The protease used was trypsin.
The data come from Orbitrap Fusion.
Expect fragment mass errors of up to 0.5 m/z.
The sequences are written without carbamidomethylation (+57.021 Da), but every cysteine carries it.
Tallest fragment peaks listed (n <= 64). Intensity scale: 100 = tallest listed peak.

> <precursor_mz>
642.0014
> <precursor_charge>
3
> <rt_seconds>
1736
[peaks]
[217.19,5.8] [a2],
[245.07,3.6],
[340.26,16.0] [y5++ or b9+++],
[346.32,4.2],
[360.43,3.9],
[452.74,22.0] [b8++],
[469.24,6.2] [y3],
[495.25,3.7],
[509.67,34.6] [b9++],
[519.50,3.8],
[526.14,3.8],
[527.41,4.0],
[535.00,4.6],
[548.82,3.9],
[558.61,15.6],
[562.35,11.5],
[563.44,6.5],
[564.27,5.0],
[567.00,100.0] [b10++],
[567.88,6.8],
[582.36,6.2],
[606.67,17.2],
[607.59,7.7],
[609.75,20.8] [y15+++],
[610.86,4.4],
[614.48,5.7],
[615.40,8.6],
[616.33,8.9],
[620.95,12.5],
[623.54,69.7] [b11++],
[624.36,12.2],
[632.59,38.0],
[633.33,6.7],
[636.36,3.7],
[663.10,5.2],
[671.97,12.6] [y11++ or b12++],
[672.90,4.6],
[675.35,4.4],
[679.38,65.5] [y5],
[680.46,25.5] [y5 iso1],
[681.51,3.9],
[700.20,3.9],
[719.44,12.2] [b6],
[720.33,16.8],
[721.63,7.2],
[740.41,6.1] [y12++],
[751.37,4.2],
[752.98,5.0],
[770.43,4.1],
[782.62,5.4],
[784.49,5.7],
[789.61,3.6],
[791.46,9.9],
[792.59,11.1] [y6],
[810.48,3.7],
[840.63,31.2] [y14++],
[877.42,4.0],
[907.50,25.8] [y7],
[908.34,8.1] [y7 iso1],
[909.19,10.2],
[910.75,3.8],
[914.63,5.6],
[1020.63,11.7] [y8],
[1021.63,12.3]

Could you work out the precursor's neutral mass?
M = (m/z − 1.00728) × 3 = 1922.982 Da.

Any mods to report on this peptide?
No, none to report.

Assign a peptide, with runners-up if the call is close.
PFVTHHNALDIPLYMR
Estimated confidence: confident
Lower-ranked matches: none close

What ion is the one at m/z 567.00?
m/z 567.00 is labelled b10++, which refers to the first 10 residues (PFVTHHNALD), charge 2+.

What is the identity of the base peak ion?
m/z 567.00 is assigned as b10++, that is, the first 10 residues (PFVTHHNALD), charge 2+.

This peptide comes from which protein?
Lysine--tRNA ligase (lysS, A0AAC9QSX8), residues 205 to 220.

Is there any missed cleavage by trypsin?
None were missed.